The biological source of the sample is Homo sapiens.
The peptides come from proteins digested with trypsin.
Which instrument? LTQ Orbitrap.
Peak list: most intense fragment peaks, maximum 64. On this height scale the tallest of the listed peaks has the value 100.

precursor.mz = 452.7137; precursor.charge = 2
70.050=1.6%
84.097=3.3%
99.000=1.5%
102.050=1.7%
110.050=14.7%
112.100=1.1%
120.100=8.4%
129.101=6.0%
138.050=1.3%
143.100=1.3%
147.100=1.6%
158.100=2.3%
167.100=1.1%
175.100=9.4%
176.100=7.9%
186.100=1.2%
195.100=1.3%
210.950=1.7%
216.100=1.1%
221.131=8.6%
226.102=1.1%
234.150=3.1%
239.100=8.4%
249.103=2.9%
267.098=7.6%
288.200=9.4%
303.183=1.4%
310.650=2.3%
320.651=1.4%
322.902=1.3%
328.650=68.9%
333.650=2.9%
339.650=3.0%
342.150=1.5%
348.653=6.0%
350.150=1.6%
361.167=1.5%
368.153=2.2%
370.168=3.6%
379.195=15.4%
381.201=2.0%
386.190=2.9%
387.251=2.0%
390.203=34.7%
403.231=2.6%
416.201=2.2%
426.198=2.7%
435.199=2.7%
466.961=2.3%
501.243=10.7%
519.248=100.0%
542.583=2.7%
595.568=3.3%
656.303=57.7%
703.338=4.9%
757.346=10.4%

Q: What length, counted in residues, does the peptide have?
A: A total of 7 residues.

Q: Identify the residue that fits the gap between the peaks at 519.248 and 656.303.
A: A difference of 137.055 is observed; it matches histidine (H), residue mass 137.059.

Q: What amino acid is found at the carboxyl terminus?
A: Arginine, R.

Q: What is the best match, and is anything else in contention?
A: FTHESQR
Confidence in the match: 99%

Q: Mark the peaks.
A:
221.131: a2
249.103: b4-H2O^2+
328.650: y5^2+
368.153: int(THE)
370.168: y6-H2O^2+
390.203: y3
501.243: y4-H2O
519.248: y4
656.303: y5
757.346: y6